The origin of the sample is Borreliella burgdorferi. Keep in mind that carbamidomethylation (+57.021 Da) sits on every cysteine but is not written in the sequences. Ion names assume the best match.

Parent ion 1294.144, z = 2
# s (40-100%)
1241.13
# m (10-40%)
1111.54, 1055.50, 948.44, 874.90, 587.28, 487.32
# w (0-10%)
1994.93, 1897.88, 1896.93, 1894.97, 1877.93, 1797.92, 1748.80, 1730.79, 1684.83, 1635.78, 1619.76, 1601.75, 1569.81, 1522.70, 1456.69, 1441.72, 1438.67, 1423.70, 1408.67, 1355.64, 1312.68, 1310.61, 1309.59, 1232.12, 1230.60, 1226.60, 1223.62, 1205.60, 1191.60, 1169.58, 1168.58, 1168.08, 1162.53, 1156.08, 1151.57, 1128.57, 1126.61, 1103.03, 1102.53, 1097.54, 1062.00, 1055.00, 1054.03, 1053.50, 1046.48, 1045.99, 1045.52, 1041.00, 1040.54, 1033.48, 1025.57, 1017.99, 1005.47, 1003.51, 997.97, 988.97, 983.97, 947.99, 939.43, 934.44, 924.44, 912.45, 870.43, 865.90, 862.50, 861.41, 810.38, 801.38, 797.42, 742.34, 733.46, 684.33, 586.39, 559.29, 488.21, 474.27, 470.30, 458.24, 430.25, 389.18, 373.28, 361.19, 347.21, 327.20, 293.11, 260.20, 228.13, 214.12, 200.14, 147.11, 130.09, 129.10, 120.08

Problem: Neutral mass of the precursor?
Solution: 2586.273 Da, calculated as (m/z − 1.00728) × 2.

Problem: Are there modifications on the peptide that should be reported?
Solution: Modified: yes (acetylation on the N-terminus and oxidation on M5).

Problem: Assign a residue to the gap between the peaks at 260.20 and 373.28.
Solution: Observed difference: 113.08. Matching residue: leucine or isoleucine (L/I). Residue mass: 113.08.

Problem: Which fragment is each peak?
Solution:
147.11  y1
260.20  y2
373.28  y3
487.32  y4
586.39  y5
733.46  y6
862.50  y7
1025.57  y8
1126.61  y9
1312.68  y11
1441.72  y12
1569.81  y13
1684.83  y14
1797.92  y15
1894.97  y16
947.99  y16^2+
129.10  y1-H2O
130.09  y1-NH3
470.30  y4-NH3
1423.70  y12-H2O
1003.51  y17-H2O^2+
327.20  VNL internal
361.19  FVN internal
474.27  FVNL internal
120.08  imm(F)

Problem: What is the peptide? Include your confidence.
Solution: [+42.0106]-VAGFM[+15.9949]EPLDKEGETYEFVNLIK (prob. 90%)